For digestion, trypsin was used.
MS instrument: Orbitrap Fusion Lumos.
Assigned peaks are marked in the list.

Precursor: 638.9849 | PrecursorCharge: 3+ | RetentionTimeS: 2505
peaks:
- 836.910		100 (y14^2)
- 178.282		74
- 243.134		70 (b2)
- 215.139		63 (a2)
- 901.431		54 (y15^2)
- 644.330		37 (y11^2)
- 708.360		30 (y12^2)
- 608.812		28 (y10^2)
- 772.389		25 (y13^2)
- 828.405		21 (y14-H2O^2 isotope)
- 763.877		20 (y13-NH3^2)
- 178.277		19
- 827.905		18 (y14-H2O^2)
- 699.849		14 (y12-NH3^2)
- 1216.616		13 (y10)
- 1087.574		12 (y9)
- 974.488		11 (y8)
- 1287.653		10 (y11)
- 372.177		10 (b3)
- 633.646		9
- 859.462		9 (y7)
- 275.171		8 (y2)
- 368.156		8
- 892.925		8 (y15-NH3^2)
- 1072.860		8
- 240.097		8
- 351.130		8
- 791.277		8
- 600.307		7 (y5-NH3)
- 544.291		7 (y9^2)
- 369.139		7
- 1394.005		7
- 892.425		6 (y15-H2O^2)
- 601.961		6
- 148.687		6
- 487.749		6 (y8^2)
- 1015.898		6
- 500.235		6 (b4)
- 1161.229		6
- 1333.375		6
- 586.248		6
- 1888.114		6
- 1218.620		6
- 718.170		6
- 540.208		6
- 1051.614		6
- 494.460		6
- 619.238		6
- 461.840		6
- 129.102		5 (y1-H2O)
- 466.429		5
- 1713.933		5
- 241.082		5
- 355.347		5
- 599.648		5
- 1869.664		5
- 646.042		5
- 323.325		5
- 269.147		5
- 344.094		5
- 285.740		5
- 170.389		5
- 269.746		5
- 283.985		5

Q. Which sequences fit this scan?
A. IEEQQAELDEIRGEQK
Conf.: firm

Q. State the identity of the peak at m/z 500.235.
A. It is b4 at m/z 500.235: the first 4 residues (IEEQ), charge 1+.